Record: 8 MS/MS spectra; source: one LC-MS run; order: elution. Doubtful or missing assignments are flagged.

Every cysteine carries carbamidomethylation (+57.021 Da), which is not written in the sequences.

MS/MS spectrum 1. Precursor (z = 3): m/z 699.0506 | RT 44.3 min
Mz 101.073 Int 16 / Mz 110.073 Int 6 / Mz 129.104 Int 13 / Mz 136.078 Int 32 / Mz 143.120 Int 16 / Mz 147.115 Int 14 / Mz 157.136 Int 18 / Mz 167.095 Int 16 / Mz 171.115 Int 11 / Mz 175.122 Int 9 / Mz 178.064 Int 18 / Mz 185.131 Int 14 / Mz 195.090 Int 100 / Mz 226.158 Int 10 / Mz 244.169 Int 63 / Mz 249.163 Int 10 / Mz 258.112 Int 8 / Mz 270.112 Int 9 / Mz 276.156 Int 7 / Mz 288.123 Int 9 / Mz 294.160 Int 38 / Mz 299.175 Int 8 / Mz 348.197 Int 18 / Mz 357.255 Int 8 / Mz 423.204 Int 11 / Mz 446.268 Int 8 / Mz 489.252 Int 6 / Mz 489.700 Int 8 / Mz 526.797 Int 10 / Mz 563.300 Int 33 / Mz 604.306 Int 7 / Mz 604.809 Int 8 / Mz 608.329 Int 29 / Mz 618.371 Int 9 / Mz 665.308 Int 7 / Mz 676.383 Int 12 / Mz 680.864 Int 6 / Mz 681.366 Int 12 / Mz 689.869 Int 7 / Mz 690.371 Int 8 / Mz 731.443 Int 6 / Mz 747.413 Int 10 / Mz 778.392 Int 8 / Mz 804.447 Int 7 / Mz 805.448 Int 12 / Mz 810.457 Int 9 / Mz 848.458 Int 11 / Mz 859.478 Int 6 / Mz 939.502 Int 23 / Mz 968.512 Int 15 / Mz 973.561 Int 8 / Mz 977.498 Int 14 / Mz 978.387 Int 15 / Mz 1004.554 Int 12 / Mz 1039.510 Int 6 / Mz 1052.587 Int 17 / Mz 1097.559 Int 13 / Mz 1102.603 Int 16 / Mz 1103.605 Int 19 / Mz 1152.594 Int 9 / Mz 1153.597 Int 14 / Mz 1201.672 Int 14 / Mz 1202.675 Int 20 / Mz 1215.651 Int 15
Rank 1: RILYGMNELGVTPDKPYK via the M+1 peak (moderate, 65%) or RILYGMNELGVTPDKYPK via the M+1 peak (very weak, 20%)
Annotated peaks (first sequence): immonium Y (136.08), b8 (977.50), y1 (147.12), y1-18 (129.10), y12(2+) isotope (681.37), y9 (1004.55), b7 (848.46), y6 (747.41), b8(2+) (489.25), y12(2+) (680.86)

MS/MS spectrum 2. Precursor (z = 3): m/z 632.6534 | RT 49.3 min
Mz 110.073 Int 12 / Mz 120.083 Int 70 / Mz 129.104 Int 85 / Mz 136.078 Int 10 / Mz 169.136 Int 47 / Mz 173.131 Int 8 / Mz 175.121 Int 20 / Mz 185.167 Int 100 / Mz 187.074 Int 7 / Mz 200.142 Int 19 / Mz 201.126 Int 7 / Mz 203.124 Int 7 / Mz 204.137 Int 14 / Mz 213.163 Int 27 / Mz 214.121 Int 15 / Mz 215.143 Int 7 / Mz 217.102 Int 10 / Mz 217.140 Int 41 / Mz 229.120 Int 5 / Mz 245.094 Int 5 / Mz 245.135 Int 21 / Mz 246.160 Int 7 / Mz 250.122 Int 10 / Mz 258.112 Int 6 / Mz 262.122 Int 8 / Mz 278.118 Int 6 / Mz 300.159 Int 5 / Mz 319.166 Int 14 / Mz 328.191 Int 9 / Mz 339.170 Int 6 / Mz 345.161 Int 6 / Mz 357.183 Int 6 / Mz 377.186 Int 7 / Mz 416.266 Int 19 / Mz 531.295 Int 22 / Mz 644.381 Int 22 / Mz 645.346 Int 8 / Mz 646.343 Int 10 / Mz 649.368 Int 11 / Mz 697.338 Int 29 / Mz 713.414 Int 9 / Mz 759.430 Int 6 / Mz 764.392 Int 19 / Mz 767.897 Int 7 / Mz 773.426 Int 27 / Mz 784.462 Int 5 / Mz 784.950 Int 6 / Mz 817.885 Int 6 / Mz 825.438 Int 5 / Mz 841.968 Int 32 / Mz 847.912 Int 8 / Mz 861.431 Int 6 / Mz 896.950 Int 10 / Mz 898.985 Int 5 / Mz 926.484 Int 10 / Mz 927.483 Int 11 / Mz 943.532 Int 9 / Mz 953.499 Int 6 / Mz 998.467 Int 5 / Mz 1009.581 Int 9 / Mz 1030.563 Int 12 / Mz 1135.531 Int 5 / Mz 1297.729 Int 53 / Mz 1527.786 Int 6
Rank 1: VTCLELDHGIQSFGYR via the M+1 peak (weak, 40%)
Annotated peaks: immonium F (120.08), y1 (175.12), immonium H (110.07), y8 (927.48), immonium Y (136.08), a2 (173.13), y14(2+) (847.91), b2 (201.13), y13(2+) (767.90)

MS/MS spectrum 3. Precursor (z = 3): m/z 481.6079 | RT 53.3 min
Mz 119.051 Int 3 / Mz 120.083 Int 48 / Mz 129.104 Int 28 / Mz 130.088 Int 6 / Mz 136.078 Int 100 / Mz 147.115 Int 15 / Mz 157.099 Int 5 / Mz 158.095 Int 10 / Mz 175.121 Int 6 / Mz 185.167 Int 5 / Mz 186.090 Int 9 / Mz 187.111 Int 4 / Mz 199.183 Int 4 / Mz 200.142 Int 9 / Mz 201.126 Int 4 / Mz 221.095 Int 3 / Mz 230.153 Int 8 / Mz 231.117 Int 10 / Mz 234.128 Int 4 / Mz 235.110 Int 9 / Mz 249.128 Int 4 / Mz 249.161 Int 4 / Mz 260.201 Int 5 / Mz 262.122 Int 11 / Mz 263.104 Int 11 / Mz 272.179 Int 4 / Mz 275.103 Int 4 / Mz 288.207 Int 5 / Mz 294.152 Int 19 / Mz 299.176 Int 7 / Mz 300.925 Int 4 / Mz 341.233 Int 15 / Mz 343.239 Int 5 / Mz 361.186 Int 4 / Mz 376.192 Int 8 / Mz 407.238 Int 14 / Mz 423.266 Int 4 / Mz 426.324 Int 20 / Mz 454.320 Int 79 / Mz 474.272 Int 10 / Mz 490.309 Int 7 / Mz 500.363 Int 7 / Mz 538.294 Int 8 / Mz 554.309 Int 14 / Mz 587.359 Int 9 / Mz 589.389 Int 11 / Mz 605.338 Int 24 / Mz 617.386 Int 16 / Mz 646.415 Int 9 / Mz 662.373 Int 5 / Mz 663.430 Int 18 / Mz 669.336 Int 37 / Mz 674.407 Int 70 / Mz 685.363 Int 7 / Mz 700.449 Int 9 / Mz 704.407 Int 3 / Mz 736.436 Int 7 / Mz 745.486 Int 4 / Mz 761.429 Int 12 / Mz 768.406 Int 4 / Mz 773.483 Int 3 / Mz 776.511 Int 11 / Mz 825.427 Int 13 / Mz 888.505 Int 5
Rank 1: RIALYGVDFLM(+15.99)K via the M+1 peak (very strong, 99%)
Chemical formula: C67H108N16O17S
Taxon: Carnobacterium maltaromaticum
Annotated peaks: immonium Y (136.08), b4 (454.32), b6 (674.41), immonium F (120.08), y5 (669.34), y1-18 (129.10), y5-64 (605.34), a4 (426.32), y2 (294.15), b5 (617.39), y1 (147.12), b3 (341.23), y3 (407.24), y4 (554.31), y7 (825.43), y7-64 (761.43), internal-DF (263.10), a5 (589.39), a6 (646.42), internal-DF-28 (235.11), y2-64 (230.15), y6-17(2+) (376.19), y4-64 (490.31), y1-17 (130.09), internal-GV (157.10), y3-64 (343.24), b8 (888.51), a7 (745.49), y6 (768.41), b7 (773.48), y6-64 (704.41), internal-YG (221.10)

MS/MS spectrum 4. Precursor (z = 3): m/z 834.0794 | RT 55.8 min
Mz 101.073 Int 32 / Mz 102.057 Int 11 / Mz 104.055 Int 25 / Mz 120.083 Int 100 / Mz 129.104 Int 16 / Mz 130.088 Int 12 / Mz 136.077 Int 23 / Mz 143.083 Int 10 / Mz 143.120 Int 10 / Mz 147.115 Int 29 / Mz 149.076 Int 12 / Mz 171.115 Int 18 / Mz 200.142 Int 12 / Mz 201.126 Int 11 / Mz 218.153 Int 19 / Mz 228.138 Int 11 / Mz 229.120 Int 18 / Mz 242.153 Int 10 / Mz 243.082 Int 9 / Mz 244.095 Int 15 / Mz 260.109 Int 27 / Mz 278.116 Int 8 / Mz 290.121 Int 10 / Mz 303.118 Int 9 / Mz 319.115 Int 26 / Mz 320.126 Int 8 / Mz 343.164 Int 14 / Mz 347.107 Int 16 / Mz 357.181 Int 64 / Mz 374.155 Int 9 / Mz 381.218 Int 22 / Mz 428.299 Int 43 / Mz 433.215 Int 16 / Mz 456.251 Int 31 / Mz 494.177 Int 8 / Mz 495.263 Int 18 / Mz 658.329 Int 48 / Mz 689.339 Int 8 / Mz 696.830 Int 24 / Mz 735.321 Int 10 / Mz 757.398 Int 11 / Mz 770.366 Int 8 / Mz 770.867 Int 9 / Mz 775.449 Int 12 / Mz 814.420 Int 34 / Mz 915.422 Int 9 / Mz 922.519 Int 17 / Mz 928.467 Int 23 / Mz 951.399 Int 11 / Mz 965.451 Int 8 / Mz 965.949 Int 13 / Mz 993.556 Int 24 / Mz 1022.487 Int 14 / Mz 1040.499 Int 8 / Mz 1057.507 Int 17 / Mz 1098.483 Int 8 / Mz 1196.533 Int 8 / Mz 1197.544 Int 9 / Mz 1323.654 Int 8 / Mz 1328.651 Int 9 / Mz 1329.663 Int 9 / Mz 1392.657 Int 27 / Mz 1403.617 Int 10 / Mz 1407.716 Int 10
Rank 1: LDQVITGMTFPVSM(+15.99)SWGNHSFK via the M+2 peak (strong, 85%)
Chemical formula: C112H168N28O33S2
Taxon: Carnobacterium maltaromaticum
Annotated peaks: immonium F (120.08), b3 (357.18), immonium Q (101.07), b4 (456.25), y1 (147.12), y12 (1392.66), immonium M (104.06), y12(2+) (696.83), y3 (381.22), b2 (229.12), y1-18 (129.10), internal-DQV (343.16), y17(2+) isotope (965.95), y1-17 (130.09), a2 (201.13), internal-TGM (290.12), y13(2+) isotope (770.87), y12-64 isotope (1329.66), y12-64 (1328.65), y10 isotope (1197.54), y13(2+) (770.37), y6 (689.34), y10 (1196.53), y17(2+) (965.45)

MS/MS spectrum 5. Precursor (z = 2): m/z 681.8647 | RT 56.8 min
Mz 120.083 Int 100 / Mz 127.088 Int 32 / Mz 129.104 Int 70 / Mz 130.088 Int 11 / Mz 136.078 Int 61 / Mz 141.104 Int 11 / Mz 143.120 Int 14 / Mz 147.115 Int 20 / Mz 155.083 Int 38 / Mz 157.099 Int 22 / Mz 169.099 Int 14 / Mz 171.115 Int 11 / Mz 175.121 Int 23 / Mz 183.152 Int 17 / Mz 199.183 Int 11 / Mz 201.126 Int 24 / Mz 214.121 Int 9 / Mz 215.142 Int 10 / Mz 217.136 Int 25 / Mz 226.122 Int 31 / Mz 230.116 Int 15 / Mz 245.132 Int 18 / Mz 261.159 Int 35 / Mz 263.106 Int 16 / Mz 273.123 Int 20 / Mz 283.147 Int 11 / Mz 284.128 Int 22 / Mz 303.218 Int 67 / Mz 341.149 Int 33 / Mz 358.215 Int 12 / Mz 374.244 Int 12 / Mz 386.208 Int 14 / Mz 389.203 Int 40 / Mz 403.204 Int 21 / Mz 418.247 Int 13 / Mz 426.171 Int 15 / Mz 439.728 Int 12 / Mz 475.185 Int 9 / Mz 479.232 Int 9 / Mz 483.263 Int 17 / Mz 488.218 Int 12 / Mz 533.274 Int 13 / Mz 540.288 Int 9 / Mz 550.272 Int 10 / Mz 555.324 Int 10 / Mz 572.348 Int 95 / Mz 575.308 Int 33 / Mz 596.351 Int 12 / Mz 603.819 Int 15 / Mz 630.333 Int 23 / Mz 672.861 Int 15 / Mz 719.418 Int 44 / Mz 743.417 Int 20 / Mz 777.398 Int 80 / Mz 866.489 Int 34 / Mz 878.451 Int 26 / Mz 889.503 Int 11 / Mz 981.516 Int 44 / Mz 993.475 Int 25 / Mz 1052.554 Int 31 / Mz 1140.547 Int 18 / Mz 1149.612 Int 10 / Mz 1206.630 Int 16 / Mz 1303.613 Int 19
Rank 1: GVGPADFFPTLNK (very strong, 99%)
Chemical formula: C64H95N15O18
Precursor error: +12.4 ppm
Taxon: Carnobacterium maltaromaticum
Termini: one end was not made by the enzyme
Annotated peaks: immonium F (120.08), y5 (572.35), a2 (129.10), y6 (719.42), y8 (981.52), internal-GP (155.08), y2 (261.16), y7 (866.49), y10(2+) (575.31), internal-GPAD (341.15), internal-GP-28 (127.09), internal-GPA (226.12), y9 (1052.55), internal-FP-28 (217.14), internal-PAD (284.13), b2 (157.10), y1 (147.12), internal-FP (245.13), y11 (1206.63), internal-DF (263.11), p-18(2+) (672.86), y11(2+) (603.82), internal-PA (169.10), y3 (374.24), y1-17 (130.09), internal-PA-28 (141.10), internal-TL (215.14), y10 (1149.61), y5-17 (555.32), b3 (214.12), b6-18 (479.23)

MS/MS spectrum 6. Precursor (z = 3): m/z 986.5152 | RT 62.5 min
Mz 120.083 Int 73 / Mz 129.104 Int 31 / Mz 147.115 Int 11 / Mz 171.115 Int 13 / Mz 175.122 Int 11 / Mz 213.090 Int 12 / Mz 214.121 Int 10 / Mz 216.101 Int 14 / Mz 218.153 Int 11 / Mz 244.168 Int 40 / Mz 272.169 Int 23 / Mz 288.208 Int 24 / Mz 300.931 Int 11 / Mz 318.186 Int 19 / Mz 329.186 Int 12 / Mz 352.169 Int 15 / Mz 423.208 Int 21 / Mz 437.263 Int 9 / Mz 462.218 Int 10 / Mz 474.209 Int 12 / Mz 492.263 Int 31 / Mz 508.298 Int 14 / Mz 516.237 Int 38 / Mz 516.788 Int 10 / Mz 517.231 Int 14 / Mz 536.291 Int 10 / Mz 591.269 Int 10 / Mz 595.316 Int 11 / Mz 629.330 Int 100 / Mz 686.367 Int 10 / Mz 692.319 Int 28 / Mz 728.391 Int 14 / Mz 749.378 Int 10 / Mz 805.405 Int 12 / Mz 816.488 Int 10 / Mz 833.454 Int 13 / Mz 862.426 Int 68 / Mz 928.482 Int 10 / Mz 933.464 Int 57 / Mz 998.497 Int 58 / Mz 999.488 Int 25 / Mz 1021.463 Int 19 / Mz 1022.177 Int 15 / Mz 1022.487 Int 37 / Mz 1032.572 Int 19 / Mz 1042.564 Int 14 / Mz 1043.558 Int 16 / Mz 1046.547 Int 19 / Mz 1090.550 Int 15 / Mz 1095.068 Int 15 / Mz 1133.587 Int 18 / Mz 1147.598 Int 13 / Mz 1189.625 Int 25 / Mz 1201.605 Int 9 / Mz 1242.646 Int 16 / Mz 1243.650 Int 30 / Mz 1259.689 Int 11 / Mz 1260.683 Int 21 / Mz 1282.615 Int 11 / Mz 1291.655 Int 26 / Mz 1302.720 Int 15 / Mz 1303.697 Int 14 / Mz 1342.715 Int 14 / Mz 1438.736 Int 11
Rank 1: KLGYLQEEEVLSQFGTSLAGLTEDEAK via the M+2 peak (very strong, 98%)
Chemical formula: C130H207N31O47
Taxon: Carnobacterium maltaromaticum
Annotated peaks: immonium F (120.08), y8 (862.43), y9 (933.46), y1-18 (129.10), y6 (692.32), y13 (1291.66), b10 (1189.63), y10 (1046.55), y11 (1133.59), b9 (1090.55), b11 (1302.72), y7 (805.41), y3-18 (329.19), y1 (147.12), b10(2+) (595.32), y14 (1438.74), y2 (218.15), b12-18(2+) (686.37), y5 (591.27)

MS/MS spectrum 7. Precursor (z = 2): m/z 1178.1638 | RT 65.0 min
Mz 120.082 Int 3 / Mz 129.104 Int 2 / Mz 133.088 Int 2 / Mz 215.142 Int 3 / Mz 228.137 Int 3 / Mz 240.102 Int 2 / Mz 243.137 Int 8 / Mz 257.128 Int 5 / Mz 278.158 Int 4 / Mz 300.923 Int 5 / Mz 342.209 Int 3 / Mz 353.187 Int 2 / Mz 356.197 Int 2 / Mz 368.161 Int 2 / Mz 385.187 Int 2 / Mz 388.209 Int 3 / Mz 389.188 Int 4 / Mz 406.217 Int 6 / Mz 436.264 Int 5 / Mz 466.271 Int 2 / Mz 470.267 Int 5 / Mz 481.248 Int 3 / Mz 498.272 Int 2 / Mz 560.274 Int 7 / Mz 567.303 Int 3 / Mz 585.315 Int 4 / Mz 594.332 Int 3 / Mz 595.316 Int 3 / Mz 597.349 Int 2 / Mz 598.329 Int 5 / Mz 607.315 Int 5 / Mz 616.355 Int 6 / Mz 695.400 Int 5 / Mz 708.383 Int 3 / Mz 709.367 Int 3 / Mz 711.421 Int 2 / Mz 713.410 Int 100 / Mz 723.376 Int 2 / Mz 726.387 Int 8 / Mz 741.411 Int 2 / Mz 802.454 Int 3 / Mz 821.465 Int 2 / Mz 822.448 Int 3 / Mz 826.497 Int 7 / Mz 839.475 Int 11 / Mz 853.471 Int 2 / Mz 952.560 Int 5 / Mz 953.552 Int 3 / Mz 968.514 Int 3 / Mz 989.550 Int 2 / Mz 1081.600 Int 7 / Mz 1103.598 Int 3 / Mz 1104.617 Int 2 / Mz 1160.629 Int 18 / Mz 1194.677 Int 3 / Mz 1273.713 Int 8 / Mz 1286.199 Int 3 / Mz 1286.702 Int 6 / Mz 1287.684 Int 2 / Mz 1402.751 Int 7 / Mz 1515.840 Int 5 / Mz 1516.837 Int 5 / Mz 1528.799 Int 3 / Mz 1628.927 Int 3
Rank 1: IEVQQQLLEIGNYLPPIQMK via the M+1 peak (very strong, 99%)
Chemical formula: C107H176N26O31S
Taxon: Carnobacterium maltaromaticum
Annotated peaks: y6 (713.41), y10 (1160.63), b7 (839.48), y11 (1273.71), b6 (726.39), b2 (243.14), y7 (826.50), y12 (1402.75), b9 (1081.60), y3 (406.22), y5 (616.36), b8 (952.56), internal-PPIQ (436.26), y13 isotope (1516.84), b5 (598.33), b4 (470.27), internal-QQ (257.13), y13 (1515.84), y2 (278.16), y3-17 (389.19), b3 (342.21), internal-VQ (228.14), internal-PPIQM (567.30), b10 (1194.68), y3-18 (388.21), y14 (1628.93), b6-17 (709.37), b7-17 (822.45), b6-18 (708.38), y9 (1103.60), a2 (215.14), b13 (1528.80), internal-QQQ (385.19), internal-VQQ (356.20), internal-QQQL (498.27), y1-18 (129.10), b7-18 (821.47), y8 (989.55)

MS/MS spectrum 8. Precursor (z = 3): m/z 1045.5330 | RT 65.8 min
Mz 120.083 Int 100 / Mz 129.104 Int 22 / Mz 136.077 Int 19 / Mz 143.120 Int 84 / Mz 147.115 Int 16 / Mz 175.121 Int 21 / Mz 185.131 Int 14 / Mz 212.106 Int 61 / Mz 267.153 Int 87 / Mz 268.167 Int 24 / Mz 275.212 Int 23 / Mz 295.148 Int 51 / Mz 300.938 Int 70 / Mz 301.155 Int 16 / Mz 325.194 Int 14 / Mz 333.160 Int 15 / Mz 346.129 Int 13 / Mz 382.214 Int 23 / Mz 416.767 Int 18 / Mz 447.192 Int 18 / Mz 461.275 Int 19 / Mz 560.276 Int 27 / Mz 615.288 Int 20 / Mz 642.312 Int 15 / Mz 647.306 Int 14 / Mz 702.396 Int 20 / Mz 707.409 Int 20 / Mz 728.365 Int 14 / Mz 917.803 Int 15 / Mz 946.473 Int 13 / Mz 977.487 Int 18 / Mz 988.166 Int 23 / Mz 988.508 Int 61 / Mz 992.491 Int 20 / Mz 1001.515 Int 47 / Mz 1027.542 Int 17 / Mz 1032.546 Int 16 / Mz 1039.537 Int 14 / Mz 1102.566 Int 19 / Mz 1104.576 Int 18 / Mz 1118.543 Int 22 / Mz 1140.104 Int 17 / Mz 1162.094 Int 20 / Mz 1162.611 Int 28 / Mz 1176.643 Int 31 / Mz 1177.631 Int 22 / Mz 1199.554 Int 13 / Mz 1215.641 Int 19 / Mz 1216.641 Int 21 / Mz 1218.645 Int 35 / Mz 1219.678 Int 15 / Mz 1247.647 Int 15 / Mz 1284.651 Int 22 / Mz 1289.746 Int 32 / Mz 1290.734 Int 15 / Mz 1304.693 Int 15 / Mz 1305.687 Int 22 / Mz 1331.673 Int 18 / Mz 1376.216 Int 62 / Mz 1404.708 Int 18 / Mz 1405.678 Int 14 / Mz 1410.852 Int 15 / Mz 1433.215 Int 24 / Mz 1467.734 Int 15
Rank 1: FFTEDSETIIQAM(+15.99)DAEAGDLLLFVADKK via the M+1 peak (strong, 90%)
Chemical formula: C140H217N31O48S
Taxon: Carnobacterium maltaromaticum
Annotated peaks: immonium F (120.08), a2 (267.15), b2 (295.15), y12 (1289.75), y2 (275.21), y1-18 (129.10), y6 (707.41), y4 (461.28), y1 (147.12), y19(2+) (1032.55), y23(2+) (1247.65), internal-TED (346.13)

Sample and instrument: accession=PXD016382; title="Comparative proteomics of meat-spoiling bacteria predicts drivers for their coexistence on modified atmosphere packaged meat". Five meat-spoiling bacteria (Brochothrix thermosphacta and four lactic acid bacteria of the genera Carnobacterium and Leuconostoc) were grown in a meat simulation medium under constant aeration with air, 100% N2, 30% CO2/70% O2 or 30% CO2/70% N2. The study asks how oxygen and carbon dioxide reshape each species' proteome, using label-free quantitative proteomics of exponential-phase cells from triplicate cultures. Experimental condition: material: bacterial cells; medium: meat simulation medium; time: exponential growth phase. The digesting enzyme was trypsin. For these measurements the instrument was Q Exactive HF-X and fragmentation was done by HCD.